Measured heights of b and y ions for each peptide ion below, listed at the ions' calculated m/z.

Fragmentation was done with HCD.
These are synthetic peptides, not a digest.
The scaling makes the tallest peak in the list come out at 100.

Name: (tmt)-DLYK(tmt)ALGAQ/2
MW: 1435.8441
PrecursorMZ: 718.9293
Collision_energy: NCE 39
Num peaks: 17
147.076 7 y1
218.114 2 y2
275.135 1 y3
345.197 100 b1
458.281 40 b2
489.805 53 b4^2+
525.323 67 b5^2+
581.865 33 b6^2+
610.376 50 b7^2+
621.345 26 b3
645.895 21 b8^2+
816.514 8 y6
978.602 5 b4
979.577 7 y7
1049.640 2 b5
1092.661 5 y8
1219.745 1 b7

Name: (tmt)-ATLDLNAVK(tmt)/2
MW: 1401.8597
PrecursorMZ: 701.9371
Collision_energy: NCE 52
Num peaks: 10
301.207 100 b1
376.276 41 y1
402.255 64 b2
475.344 10 y2
515.339 14 b3
546.381 5 y3
630.366 90 b4
660.424 2 y4
743.450 8 b5
857.493 8 b6

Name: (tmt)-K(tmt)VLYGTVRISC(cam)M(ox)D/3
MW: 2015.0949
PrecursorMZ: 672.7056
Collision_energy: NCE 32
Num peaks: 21
134.045 4 y1
281.080 11 y2
294.218 39 b1^2+
343.752 68 b2^2+
400.294 100 b3^2+
441.111 5 y3
481.826 41 b4^2+
510.336 13 b5^2+
528.143 2 y4
560.860 20 b6^2+
587.428 7 b1
610.394 14 b7^2+
686.497 3 b2
688.445 5 b8^2+
788.503 3 b10^2+
799.581 2 b3
868.518 4 b11^2+
1054.466 7 y9
1217.529 8 y10
1330.613 2 y11
1429.681 2 y12

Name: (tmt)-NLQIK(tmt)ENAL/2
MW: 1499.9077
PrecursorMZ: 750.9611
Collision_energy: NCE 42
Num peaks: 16
132.102 2 y1
203.139 2 y2
344.213 100 b1
457.297 50 b2
528.352 10 b5^2+
585.356 82 b3
592.874 12 b6^2+
649.895 19 b7^2+
685.414 7 b8^2+
698.440 20 b4
803.482 18 y5
916.567 7 y6
1044.625 5 y7
1055.698 2 b5
1157.709 3 y8
1184.740 3 b6

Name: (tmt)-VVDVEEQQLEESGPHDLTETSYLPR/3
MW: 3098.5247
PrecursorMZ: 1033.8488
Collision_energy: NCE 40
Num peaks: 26
175.119 58 y1
272.172 27 y2
329.239 43 b1
385.256 5 y3
428.307 19 b2
543.334 100 b3
548.319 8 y4
635.351 10 y5
642.402 50 b4
666.333 3 y11^2+
736.399 19 y6
771.445 74 b5
865.441 12 y7
900.488 48 b6
966.489 25 y8
1028.546 29 b7
1079.573 42 y9
1156.605 21 b8
1194.600 28 y10
1269.689 4 b9
1331.659 10 y11
1398.731 7 b10
1428.712 7 y12
1485.733 9 y13
1572.765 8 y14
1701.808 4 y15

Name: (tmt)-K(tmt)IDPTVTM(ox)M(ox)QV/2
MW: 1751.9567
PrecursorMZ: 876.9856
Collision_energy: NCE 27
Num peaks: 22
246.145 8 y2
393.180 27 y3
507.323 3 b5^2+
540.216 12 y4
556.858 13 b6^2+
587.428 8 b1
607.381 10 b7^2+
641.263 25 y5
680.899 28 b8^2+
700.512 10 b2
740.332 4 y6
754.417 45 b9^2+
815.539 100 b3
818.446 77 b10^2+
938.432 42 y8
1013.640 9 b5
1053.459 3 y9
1112.708 36 b6
1166.543 2 y10
1213.756 13 b7
1360.791 11 b8
1507.826 2 b9

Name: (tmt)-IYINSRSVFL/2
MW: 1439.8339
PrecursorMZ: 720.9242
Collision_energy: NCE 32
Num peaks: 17
132.102 3 y1
279.170 49 y2
343.254 100 b1
488.793 47 b6^2+
506.318 35 b2
532.309 26 b7^2+
581.843 35 b8^2+
619.402 25 b3
621.372 7 y5
655.377 72 b9^2+
708.404 8 y6
733.445 23 b4
820.477 9 b5
822.447 20 y7
935.531 24 y8
1098.594 85 y9
1162.678 3 b8